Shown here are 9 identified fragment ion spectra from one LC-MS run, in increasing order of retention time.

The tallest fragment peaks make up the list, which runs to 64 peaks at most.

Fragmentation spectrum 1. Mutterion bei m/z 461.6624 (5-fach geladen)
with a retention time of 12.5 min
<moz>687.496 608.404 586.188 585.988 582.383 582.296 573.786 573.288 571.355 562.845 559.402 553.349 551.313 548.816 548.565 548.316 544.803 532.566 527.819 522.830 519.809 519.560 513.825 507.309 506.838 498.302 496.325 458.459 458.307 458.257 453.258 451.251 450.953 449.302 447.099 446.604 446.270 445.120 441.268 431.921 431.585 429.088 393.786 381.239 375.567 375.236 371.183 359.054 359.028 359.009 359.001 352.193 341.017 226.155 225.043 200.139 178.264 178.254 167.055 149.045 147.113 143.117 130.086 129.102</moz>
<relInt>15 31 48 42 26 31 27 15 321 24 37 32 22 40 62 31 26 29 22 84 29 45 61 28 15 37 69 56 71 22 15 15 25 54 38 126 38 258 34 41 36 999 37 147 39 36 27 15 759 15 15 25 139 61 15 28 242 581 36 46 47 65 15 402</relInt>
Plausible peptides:
  NDM(ox)KVRKSSTPEEVKKRKK 90%
Elemental formula: C96H174N32O31S; Theoretical neutral mass: 2303.2743 Da; Bonds covered: 7 of 18; Order not shown by the fragments: N1-T10, K16-K18
Annotated peaks: y_1 147.113; y_4 559.402; y_5 687.496; y_6^2+ 393.786; y_7^2+ 458.307; y_8^2+ 522.830; y_9^2+ 571.355; y_9^3+ 381.239; b_10^2+ 582.296; y_1-H2O 129.102; y_1-NH3 130.086; y_7-H2O^2+ 449.302; y_8-H2O^2+ 513.825; y_9-NH3^2+ 562.845; b_10-H2O^2+ 573.288; b_10-NH3^2+ 573.786; precursor-NH3^5+ 458.257; precursor-NH3^5+ isotope 458.459

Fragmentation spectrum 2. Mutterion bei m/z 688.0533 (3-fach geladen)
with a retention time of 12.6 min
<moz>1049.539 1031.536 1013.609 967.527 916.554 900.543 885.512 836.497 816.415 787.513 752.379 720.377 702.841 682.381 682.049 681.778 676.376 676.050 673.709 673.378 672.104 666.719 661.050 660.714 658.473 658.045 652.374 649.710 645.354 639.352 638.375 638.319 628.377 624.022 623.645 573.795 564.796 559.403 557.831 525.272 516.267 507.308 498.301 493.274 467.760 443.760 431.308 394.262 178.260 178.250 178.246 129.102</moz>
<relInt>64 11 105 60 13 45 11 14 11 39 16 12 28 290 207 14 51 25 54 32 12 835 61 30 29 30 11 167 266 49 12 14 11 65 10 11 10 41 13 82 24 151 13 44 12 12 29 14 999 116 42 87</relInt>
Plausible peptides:
  DM(ox)KVRKSSTPEEVKKRK 99%
Elemental formula: C86H156N28O28S; Theoretical neutral mass: 2061.1365 Da; Bonds covered: 10 of 16; Order not shown by the fragments: V4-S8, K15-K17
Annotated peaks: y_3 431.308; y_4 559.403; y_5 658.473; y_6 787.513; y_6^2+ 394.262; y_7 916.554; y_8 1013.609; y_8^2+ 507.308; y_9^2+ 557.831; y_14^2+ 836.497; y_15^2+ 900.543; y_16^3+ 649.710; b_9 1049.539; b_9^2+ 525.272; b_10^2+ 573.795; b_11^2+ 638.319; b_12^2+ 702.841; b_13^2+ 752.379; b_14^2+ 816.415; y_1-H2O 129.102; y_8-H2O^2+ 498.301; b_9-H2O 1031.536; b_9-H2O^2+ 516.267; b_10-H2O^2+ 564.796; precursor-CH4SO^3+ 666.719; precursor-H2O^3+ 682.049; precursor-NH3^3+ 682.381

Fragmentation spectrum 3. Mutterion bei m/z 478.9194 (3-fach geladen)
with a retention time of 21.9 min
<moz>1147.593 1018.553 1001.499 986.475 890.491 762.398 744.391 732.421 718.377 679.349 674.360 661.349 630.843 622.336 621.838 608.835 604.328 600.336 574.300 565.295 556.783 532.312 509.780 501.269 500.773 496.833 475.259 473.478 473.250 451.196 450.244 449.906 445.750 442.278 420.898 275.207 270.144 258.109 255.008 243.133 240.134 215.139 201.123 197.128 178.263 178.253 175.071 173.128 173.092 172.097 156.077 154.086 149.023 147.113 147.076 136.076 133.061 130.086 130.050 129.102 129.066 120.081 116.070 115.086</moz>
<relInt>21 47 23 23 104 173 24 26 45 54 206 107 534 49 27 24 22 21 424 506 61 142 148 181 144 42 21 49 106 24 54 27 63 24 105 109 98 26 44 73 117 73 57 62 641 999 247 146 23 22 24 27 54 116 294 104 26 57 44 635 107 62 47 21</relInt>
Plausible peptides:
  SSIEQKTEGAEKK 99%
Elemental formula: C59H103N17O24; Theoretical neutral mass: 1433.7362 Da; Bonds covered: 10 of 12; Order not shown by the fragments: G9-E11
Annotated peaks: y_1 147.113; y_2 275.207; y_5 532.312; y_6 661.349; y_7 762.398; y_8 890.491; y_8^2+ 445.750; y_9 1018.553; y_9^2+ 509.780; y_10 1147.593; y_10^2+ 574.300; y_11^2+ 630.843; y_11^3+ 420.898; y_12^2+ 674.360; y_12^3+ 449.906; b_2 175.071; y_1-H2O 129.102; y_1-NH3 130.086; y_7-H2O 744.391; y_9-H2O^2+ 500.773; y_9-NH3^2+ 501.269; y_10-H2O^2+ 565.295; y_11-H2O^2+ 621.838; b_3-H2O 270.144; a_2 147.076; int GA 129.066; int SI-CO 173.128; int SI 201.123; int IE-CO 215.139; int IE 243.133; int EQ 258.109

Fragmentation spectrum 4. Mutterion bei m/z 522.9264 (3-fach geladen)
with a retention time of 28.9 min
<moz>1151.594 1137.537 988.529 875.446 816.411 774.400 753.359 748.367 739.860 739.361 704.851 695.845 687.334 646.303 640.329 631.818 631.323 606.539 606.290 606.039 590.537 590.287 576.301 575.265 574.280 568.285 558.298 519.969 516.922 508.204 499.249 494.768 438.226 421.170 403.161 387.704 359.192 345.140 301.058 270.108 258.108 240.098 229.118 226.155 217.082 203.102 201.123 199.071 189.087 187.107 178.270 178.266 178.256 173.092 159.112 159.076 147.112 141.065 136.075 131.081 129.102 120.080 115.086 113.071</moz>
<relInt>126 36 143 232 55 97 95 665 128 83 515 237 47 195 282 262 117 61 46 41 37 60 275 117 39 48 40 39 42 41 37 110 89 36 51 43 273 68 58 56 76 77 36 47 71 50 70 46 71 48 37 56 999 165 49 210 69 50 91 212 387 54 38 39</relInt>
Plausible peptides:
  ASEQYLTKASEPDK 99%
Elemental formula: C67H107N17O26; Theoretical neutral mass: 1565.7573 Da; Bonds covered: 11 of 13; Order not shown by the fragments: S10-E11, P12-D13
Annotated peaks: y_1 147.112; y_3 359.192; y_5 575.265; y_6 646.303; y_7 774.400; y_7^2+ 387.704; y_8 875.446; y_8^2+ 438.226; y_9 988.529; y_9^2+ 494.768; y_10 1151.594; y_10^2+ 576.301; y_11^2+ 640.329; y_12^2+ 704.851; y_13^2+ 748.367; y_13^3+ 499.249; b_2 159.076; y_1-H2O 129.102; y_11-H2O^2+ 631.323; y_11-NH3^2+ 631.818; y_12-H2O^2+ 695.845; y_13-H2O^2+ 739.361; y_13-NH3^2+ 739.860; b_2-H2O 141.065; b_3-H2O 270.108; a_2 131.081; precursor-H2O^3+ 516.922; int SE-CO 189.087; int SE-H2O 199.071; int SE 217.082; int EQ-H2O 240.098; int EQ 258.108; int SEQ 345.140; int EQY-H2O 403.161; int EQY 421.170; int SEQY 508.204; imm(Y) 136.075

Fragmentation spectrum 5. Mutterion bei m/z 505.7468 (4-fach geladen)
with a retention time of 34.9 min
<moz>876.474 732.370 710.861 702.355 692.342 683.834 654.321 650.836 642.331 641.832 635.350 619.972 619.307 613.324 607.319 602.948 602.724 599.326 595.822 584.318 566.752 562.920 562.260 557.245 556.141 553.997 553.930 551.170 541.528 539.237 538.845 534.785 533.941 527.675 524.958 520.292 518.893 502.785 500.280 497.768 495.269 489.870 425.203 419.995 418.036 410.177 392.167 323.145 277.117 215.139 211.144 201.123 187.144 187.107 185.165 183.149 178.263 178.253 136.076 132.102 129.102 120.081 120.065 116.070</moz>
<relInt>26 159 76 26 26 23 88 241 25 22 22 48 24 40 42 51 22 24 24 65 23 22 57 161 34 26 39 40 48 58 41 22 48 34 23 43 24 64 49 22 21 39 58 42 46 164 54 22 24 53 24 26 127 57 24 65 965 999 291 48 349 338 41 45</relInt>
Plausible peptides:
  HGQSFYSTRPPSIHKDY 90%
Elemental formula: C91H130N26O27; Theoretical neutral mass: 2018.9599 Da; Bonds covered: 7 of 16; Order not shown by the fragments: H1-Q3, T8-I13, K15-Y17
Annotated peaks: y_3 425.203; y_4 562.260; y_10^2+ 607.319; y_11^2+ 650.836; y_12^2+ 732.370; b_3 323.145; b_4 410.177; b_5 557.245; y_11-H2O^2+ 641.832; b_4-H2O 392.167; b_5-H2O 539.237; imm(F) 120.081; imm(Y) 136.076; y_11-H2O^2+ isotope 642.331

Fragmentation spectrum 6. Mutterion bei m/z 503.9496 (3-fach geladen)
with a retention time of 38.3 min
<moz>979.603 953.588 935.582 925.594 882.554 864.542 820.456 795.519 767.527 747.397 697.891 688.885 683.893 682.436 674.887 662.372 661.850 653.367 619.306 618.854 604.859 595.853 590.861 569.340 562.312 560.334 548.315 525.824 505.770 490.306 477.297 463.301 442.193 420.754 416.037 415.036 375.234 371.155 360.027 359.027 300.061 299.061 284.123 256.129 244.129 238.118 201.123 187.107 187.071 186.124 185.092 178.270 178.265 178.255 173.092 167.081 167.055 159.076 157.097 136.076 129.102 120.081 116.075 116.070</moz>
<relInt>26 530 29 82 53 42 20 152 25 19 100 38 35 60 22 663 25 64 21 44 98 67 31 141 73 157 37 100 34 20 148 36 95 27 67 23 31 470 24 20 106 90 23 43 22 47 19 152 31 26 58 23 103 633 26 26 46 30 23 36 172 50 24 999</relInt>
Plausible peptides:
  GGAKRVIISAPSADAP 99%
Elemental formula: C65H112N20O21; Theoretical neutral mass: 1508.8311 Da; Bonds covered: 9 of 15; Order not shown by the fragments: G1-I7
Annotated peaks: y_1 116.070; y_2 187.107; b_7 682.436; b_8 795.519; b_9 882.554; b_10 953.588; b_10^2+ 477.297; b_11^2+ 525.824; b_12^2+ 569.340; b_13^2+ 604.859; b_14^2+ 662.372; b_15^2+ 697.891; y_3-H2O 284.123; y_5-H2O 442.193; b_9-H2O 864.542; b_10-H2O 935.582; b_12-H2O^2+ 560.334; b_13-H2O^2+ 595.853; b_14-H2O^2+ 653.367; b_15-H2O^2+ 688.885; a_8 767.527; a_10 925.594; int PS-CO 157.097; int SA 159.076; int PS-H2O 167.081; int PS 185.092; int AD 187.071; int IS 201.123; int SAP-H2O 238.118; int SAP 256.129; int PSAD 371.155

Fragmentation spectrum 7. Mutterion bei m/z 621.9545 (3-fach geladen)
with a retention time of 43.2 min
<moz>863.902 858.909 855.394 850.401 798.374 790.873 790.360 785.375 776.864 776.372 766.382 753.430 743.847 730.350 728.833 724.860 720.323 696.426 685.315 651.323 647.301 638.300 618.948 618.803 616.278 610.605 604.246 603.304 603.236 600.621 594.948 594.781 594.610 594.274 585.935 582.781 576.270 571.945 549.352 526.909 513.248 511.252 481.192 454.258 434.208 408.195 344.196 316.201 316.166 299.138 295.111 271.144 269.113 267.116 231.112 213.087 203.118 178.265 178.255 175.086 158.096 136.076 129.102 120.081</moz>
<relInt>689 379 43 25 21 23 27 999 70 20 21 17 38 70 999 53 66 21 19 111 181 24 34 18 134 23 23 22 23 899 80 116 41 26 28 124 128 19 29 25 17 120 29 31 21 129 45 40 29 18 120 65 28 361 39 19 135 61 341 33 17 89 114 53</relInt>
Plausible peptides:
  M(ox)FLYEYARRHPDYS 99%
Elemental formula: C85H118N22O24S; Theoretical neutral mass: 1862.8410 Da; Bonds covered: 7 of 13; Order not shown by the fragments: Y6-H10, P11-D12, Y13-S14
Annotated peaks: y_2 269.113; y_4 481.192; y_9^2+ 582.781; y_10^2+ 647.301; y_11^2+ 728.833; y_12^2+ 785.375; y_13^2+ 858.909; b_2 295.111; b_3 408.195; b_12^2+ 798.374; y_10-H2O^2+ 638.300; y_11-NH3^2+ 720.323; y_12-H2O^2+ 776.372; y_12-NH3^2+ 776.864; y_13-NH3^2+ 850.401; b_2-CH4SO 231.112; b_3-CH4SO 344.196; a_2 267.116; precursor-CH4SO^3+ 600.621; precursor-NH3^3+ 616.278; int PD 213.087; imm(F) 120.081; imm(Y) 136.076

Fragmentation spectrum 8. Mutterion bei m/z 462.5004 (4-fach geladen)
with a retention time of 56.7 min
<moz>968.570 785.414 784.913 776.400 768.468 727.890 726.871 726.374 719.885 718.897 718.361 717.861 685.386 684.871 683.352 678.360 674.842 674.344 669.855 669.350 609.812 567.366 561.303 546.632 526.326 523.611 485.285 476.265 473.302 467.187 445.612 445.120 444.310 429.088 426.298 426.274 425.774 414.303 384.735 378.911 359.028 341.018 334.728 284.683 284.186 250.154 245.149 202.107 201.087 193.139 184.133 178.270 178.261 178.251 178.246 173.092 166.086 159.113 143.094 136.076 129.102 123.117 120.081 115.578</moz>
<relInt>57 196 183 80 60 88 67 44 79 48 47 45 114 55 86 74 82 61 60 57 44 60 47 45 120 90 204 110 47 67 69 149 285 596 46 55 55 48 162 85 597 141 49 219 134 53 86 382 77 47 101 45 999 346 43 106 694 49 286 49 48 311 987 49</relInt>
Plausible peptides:
  AEEHVRVTKAFSVNIF 90%
Elemental formula: C84H131N23O24; Theoretical neutral mass: 1845.9737 Da; Bonds covered: 7 of 15; Order not shown by the fragments: A1-E2, E3-H4, V5-A10, F11-S12
Annotated peaks: y_1 166.086; y_6 726.374; b_2 201.087; b_4 467.187; b_10^2+ 561.303; b_12^2+ 678.360; b_13^2+ 727.890; b_14^2+ 784.913; b_14^3+ 523.611; b_12-H2O^2+ 669.350; b_14-NH3^2+ 776.400; a_2 173.092; imm(F) 120.081; b_12-H2O^2+ isotope 669.855; b_14^2+ isotope 785.414

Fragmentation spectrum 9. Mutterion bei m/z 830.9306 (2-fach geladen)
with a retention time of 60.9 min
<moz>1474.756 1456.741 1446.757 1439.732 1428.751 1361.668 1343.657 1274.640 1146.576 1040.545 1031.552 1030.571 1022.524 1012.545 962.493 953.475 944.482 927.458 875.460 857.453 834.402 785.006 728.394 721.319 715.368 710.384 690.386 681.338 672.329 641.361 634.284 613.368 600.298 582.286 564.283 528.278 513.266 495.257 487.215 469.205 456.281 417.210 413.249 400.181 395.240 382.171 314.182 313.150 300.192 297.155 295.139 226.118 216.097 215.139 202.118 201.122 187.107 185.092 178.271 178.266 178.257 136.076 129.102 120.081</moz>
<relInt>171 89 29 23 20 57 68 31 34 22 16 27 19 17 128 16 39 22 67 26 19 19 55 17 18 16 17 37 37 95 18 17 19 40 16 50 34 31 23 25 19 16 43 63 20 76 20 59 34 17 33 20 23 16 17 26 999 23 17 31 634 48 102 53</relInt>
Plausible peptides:
  ANKVDLSFSPSQSLPA 99%
Elemental formula: C73H117N19O25; Theoretical neutral mass: 1659.8468 Da; Bonds covered: 11 of 15; Order not shown by the fragments: A1-K3, P10-S11, P15-A16
Annotated peaks: y_2 187.107; y_3 300.192; b_3 314.182; b_4 413.249; b_5 528.278; b_6 641.361; b_7 728.394; b_8 875.460; b_9 962.493; b_11 1146.576; b_12 1274.640; b_13 1361.668; b_13^2+ 681.338; b_14 1474.756; b_3-NH3 297.155; b_4-H2O 395.240; b_7-H2O 710.384; b_8-H2O 857.453; b_9-H2O 944.482; b_13-H2O 1343.657; b_13-H2O^2+ 672.329; b_14-H2O 1456.741; a_6 613.368; a_14 1446.757; int SP 185.092; int LS 201.122; int SQ 216.097; int PSQ-H2O 295.139; int PSQ 313.150; int SPSQ 400.181; int KVDL 456.281; int PSQSL 513.266; imm(F) 120.081

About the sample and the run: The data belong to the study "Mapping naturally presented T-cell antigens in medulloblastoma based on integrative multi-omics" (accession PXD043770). Organism(s): Homo sapiens. Conditions of this sample: material: brain tumor tissue; clinical group: medulloblastoma; extract: HLA class II immunoprecipitation (Tü39 and L243). No enzymatic digestion preceded the measurement of these peptides. The measurements used Orbitrap Fusion Lumos as the mass spectrometer and HCD for fragmentation.